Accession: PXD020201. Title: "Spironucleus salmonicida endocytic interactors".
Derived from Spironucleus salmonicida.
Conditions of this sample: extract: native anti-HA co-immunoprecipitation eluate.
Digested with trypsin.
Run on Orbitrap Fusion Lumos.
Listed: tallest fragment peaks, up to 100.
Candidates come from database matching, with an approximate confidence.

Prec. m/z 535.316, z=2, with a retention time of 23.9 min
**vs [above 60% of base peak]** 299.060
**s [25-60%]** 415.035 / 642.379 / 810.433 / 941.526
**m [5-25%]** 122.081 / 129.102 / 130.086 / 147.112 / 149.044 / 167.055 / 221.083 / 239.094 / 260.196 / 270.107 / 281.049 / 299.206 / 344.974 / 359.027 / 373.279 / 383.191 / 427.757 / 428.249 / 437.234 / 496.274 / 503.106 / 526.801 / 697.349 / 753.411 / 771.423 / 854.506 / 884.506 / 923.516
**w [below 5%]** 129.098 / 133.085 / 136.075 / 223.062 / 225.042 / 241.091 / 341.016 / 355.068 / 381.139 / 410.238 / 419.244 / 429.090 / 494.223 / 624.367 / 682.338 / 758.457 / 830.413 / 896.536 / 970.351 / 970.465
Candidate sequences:
#1 KGIEPGDLLK [99%]
Mods: none | Formula: C48H84N12O15 | Explained intensity: 49% | Bond coverage: 7 of 9 | Order not fixed by the main ion series: P5-D7
Assignments: y1 at 147.112, y2 at 260.196, y3 at 373.279, y6 at 642.379, y7 at 771.423, y8 at 884.506, y9 at 941.526, b3 at 299.206, b4 at 428.249, b7 at 697.349, b8 at 810.433, b9 at 923.516, y1-H2O at 129.102, y1-NH3 at 130.086, y6-H2O at 624.367, y7-H2O at 753.411, b4-H2O at 410.238, precursor-NH3²⁺ at 526.801, internal-PGD at 270.107, internal-PGDL at 383.191, internal-PGDLL at 496.274